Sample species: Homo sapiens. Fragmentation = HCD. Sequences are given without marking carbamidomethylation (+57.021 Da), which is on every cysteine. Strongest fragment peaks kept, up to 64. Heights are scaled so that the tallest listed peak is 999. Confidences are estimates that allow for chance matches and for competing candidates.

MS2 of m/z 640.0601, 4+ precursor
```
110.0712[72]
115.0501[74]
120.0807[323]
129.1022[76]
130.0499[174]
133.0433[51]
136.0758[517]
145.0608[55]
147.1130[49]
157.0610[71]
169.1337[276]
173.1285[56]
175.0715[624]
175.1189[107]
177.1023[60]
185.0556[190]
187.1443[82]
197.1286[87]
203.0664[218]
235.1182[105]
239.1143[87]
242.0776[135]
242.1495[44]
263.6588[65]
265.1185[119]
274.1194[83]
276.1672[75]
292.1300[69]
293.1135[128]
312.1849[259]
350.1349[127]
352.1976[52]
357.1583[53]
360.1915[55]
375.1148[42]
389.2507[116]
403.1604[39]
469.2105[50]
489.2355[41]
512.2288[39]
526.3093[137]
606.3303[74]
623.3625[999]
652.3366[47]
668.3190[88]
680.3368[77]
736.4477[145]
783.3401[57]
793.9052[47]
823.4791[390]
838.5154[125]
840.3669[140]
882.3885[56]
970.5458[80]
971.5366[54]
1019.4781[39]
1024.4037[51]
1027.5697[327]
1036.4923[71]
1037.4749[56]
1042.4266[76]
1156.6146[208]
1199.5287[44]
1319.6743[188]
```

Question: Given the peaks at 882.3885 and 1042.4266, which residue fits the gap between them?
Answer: The distance between the peaks is 160.0381, which fits the residue mass of cysteine (C) with carbamidomethylation, 160.0306.

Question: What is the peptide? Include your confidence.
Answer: DSGDGVTHICPVYEGFSLPHLTR, probability 0.99

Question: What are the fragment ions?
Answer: immonium H (110.0712), immonium F (120.0807), immonium C(cam) (133.0433), immonium Y (136.0758), internal SG (145.0608), internal PV-CO (169.1337), a_2 (175.0715), y_1 (175.1189), b_2-H2O (185.0556), internal PV (197.1286), b_2 (203.0664), internal PH (235.1182), internal TH (239.1143), b_3-H2O (242.0776), y_4++ (263.6588), internal YE-CO (265.1185), internal GFS-H2O (274.1194), y_2 (276.1672), internal GFS (292.1300), internal YE (293.1135), y_5++ (312.1849), internal YEG (350.1349), internal THI (352.1976), internal CPV (357.1583), internal PVY (360.1915), b_4 (375.1148), y_3 (389.2507), internal PVYE (489.2355), internal THIC (512.2288), y_4 (526.3093), y_5-NH3 (606.3303), y_5 (623.3625), y_6 (736.4477), y_7 (823.4791), b_9 (882.3885), y_8 (970.5458), y_9 (1027.5697), b_10 (1042.4266), y_10 (1156.6146), y_11 (1319.6743)

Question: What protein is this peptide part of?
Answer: Actin-related protein 2 (ACTR2, P61160), residues 158 to 180.

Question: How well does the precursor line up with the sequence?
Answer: The m/z should be 640.0590 in theory, so the error is +1.8 ppm.

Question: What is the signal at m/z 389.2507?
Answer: Assignment for m/z 389.2507: y_3, i.e. the last 3 residues (LTR), charge 1+.

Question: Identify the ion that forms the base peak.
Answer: The peak at m/z 623.3625 is y_5: the last 5 residues (PHLTR), charge 1+.